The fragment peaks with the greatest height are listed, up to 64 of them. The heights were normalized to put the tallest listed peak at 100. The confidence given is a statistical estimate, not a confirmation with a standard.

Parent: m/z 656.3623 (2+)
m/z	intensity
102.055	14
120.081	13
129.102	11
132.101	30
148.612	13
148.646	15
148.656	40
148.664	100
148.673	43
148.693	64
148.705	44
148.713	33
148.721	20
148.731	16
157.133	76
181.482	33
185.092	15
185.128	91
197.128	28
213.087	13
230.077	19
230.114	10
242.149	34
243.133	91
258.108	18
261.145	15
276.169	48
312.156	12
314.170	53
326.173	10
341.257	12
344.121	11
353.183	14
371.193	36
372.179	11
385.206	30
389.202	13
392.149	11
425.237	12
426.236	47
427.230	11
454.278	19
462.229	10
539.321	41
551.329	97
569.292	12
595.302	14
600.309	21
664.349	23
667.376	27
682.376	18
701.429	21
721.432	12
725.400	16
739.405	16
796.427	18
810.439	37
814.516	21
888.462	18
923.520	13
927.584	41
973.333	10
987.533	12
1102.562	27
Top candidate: ALEAPSIQIQEL - near certain
Mods: none; Molecular formula: C58H98N14O20; Monoisotopic mass: 1310.7082 Da; Mass error: +1.4 ppm; Bonds covered: 9 of 11; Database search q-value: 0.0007; Protein: SCY1-like protein 2 (SCYL2, Q6P3W7); Organism: Homo sapiens; Measured neutral mass: 1310.710 Da; Specificity: one end was not made by the enzyme; Stretches of unproven order: A1-L2, P5-S6
Assigned peaks:
- 132.10: y1
- 261.15: y2
- 389.20: y3
- 185.13: b2
- 314.17: b3
- 385.21: b4
- 569.29: b6
- 682.38: b7
- 810.44: b8
- 923.52: b9
- 243.13: y2-18
- 371.19: y3-18
- 372.18: y3-17
- 157.13: a2
- 426.24: int. PSIQ
- 539.32: int. PSIQI
- 667.38: int. PSIQIQ
- 102.06: imm(E)

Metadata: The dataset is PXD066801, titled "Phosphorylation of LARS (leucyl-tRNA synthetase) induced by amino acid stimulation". In terms of species, the sample is from Homo sapiens. Conditions of this sample: strain: HEK293T; material: cells; genotype: overexpression of FLAG-tagged LARS; extract: anti-FLAG affinity purification, in-gel digest of LARS band. Proteins were cut into peptides with trypsin. For these measurements the instrument was Orbitrap Eclipse.